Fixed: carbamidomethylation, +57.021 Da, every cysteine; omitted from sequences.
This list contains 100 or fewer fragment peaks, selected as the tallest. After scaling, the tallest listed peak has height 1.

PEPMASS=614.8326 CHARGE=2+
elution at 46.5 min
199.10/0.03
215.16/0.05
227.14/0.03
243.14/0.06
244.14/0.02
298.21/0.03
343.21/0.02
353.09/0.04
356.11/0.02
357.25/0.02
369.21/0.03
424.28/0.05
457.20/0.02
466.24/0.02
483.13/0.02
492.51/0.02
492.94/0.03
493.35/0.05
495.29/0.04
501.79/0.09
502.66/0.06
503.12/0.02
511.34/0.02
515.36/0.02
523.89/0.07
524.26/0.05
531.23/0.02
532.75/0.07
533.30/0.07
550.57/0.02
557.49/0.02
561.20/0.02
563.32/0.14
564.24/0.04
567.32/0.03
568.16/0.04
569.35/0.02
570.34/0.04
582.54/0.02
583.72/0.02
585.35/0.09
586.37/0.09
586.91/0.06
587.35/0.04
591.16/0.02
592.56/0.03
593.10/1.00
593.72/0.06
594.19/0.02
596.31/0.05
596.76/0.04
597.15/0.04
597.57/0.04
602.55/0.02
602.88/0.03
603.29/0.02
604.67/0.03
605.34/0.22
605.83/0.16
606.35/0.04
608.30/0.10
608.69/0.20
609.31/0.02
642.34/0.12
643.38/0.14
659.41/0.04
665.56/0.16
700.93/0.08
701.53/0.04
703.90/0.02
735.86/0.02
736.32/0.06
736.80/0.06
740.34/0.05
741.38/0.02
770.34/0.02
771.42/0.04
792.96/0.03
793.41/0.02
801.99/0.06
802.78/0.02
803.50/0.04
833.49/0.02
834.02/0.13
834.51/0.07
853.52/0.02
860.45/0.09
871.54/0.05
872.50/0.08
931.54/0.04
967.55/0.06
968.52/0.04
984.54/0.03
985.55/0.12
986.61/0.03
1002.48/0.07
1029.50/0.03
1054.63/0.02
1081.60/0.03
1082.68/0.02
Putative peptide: LIAAGGSGANELR (firm)
Modifications: none; Molecular formula: C51H89N17O18; Cleavages seen: 5 of 12; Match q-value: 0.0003; Organism: Prymnesium parvum; Observed mass: 1227.651 Da; Order taken from the database: G6-S7, G8-R13
Labelled peaks: {"a2": 199.10, "b2": 227.14, "b3": 298.21, "b4": 369.21, "y11²⁺": 501.79, "b7": 570.34, "y5-NH3": 585.35, "precursor-H2O²⁺": 605.83, "y6-NH3": 642.34, "y6": 659.41, "y8": 803.50, "y9": 860.45, "y10": 931.54, "y11-H2O": 984.54, "y11-NH3": 985.55, "y11-NH3 13C": 986.61, "y11": 1002.48}

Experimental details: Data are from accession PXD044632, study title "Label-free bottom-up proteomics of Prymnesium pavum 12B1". Sample source (organism): Prymnesium parvum. Conditions of this sample: strain: 12B1; material: lyophilized cell pellet; extract: tryptic peptides (urea/SDS lysate). enzyme=trypsin. Instrument: Orbitrap Fusion, CID. Fragments were measured at unit resolution, so match them within 0.5 m/z.